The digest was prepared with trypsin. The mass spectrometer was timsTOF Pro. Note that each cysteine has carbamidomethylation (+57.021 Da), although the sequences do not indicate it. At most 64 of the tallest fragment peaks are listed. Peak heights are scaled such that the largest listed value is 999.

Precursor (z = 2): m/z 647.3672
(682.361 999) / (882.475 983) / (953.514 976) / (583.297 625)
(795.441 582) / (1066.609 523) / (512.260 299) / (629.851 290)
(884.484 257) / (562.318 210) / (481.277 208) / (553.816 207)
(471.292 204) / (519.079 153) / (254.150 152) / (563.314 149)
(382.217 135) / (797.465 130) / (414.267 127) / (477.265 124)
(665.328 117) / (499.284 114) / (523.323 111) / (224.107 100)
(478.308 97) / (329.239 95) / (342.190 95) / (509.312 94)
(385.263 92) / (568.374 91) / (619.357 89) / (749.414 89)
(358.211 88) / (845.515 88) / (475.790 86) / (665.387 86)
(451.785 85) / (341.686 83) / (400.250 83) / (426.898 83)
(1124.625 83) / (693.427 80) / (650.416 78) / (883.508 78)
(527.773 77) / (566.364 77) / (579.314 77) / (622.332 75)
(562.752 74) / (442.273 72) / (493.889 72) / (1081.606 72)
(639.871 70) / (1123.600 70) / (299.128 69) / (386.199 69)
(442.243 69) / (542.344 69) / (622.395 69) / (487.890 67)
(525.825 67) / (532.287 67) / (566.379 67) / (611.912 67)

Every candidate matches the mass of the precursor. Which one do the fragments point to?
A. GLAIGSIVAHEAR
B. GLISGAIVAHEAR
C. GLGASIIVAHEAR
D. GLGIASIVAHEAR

Answer D: GLGIASIVAHEAR.

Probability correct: 99%
Assigned peaks:
y6++ 341.686
a6 471.292
y9++ 477.265
b6-H2O 481.277
b6 499.284
y4 512.260
y11++ 562.318
y5 583.297
y6-NH3 665.328
y6 682.361
b8-H2O 693.427
y7 795.441
y8 882.475
y9 953.514
y10 1066.609
y11 1123.600